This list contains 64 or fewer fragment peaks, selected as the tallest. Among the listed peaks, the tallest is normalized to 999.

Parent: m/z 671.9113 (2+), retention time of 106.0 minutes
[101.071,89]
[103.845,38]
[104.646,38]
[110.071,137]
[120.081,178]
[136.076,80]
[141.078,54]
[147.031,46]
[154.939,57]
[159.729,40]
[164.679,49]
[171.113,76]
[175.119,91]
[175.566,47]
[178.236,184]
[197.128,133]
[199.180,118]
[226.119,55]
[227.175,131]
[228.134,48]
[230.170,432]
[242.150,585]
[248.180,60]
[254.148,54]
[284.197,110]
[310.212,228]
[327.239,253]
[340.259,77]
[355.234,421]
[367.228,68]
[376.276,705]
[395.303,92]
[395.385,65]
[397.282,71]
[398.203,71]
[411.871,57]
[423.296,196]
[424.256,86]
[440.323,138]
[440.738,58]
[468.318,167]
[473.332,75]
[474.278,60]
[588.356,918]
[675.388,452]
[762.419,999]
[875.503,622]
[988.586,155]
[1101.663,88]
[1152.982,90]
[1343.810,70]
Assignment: AGLLLLSSPDK(tmt) - 0.99
PTMs: a TMT 6/10/11-plex tag on K11; Calculated monoisotopic mass: 1341.8071 Da; Cleavages seen: 7 of 10; Neutral mass: 1341.808 Da; Order taken from the database: A1-L3, P9-D10
Fragment assignments: 101.071 a2; 171.113 GL internal; 199.180 LL-CO internal; 227.175 LL internal; 230.170 whole tag; 242.150 b3; 284.197 GLL internal; 327.239 a4; 340.259 LLL internal; 355.234 b4; 376.276 y1; 397.282 GLLL internal; 440.323 a5; 468.318 b5; 474.278 y2-NH3; 588.356 y3; 675.388 y4; 762.419 y5; 875.503 y6; 988.586 y7; 1101.663 y8

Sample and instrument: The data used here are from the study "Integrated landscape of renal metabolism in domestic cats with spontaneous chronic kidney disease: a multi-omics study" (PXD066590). Sample origin: Felis catus. Sample details: material: kidney medulla. Proteins were subjected to digestion with trypsin. Acquired on Orbitrap Fusion Lumos.